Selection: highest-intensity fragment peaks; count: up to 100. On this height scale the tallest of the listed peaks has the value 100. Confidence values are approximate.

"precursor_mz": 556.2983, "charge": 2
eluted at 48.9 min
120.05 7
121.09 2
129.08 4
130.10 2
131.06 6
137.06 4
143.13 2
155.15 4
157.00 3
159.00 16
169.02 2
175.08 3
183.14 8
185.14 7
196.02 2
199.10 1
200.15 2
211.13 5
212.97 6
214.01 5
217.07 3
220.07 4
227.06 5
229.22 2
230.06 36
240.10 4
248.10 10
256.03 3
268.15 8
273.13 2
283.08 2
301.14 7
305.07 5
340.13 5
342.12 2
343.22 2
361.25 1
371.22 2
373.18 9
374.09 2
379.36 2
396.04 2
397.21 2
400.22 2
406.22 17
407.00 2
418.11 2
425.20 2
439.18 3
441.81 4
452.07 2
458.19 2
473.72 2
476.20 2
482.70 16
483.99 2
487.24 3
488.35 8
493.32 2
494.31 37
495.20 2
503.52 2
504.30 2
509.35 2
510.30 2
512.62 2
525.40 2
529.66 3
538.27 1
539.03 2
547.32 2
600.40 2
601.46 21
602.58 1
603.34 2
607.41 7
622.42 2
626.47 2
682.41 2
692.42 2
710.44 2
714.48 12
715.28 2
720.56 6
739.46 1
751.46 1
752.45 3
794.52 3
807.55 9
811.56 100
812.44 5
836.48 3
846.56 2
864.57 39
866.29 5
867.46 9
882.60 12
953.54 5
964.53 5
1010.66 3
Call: SC[Carbamidomethyl]GSLLPELK[Label:13C(6)15N(2)] [firm]
Elemental formula: C41[13C]6H82N10[15N]2O16S; Monoisotopic mass: 1110.5834 Da; Precursor mass error: -1.3 ppm; Share of listed intensity explained: 29%; Backbone bonds with an ion: 7 of 9; Source protein: Leucine-rich PPR motif-containing protein, mitochondrial (LRPPRC, P42704); Residues: 129-138; Order taken from the database: S1-C2, P7-E8
Fragment matches:
m/z 864.57: y8+
m/z 494.31: y4+
m/z 230.06: b2-H2O+
m/z 248.10: b2+
m/z 807.55: y7+
m/z 268.15: y2+
m/z 607.41: y5+
m/z 720.56: y6+
m/z 305.07: b3+
m/z 220.07: a2+
m/z 155.15: y1+
m/z 137.06: y1-H2O+
m/z 487.24: b5-H2O+
m/z 495.20: y4+ isotope

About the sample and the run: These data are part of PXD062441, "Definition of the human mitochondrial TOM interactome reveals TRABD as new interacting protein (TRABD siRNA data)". The biological source of the sample is Homo sapiens. Conditions of this sample: strain: HEK293 Flp-In T-REx; material: whole cell lysate; medium: SILAC DMEM high glucose with 10% dialyzed FBS; time: 72 h after siRNA transfection; silac mix: TRABD siRNA versus non-targeting siRNA. Peptides were produced with trypsin as the protease. Spectra from Orbitrap Ascend, fragmentation method HCD. Fragments were measured at unit resolution, so match them within 0.5 m/z.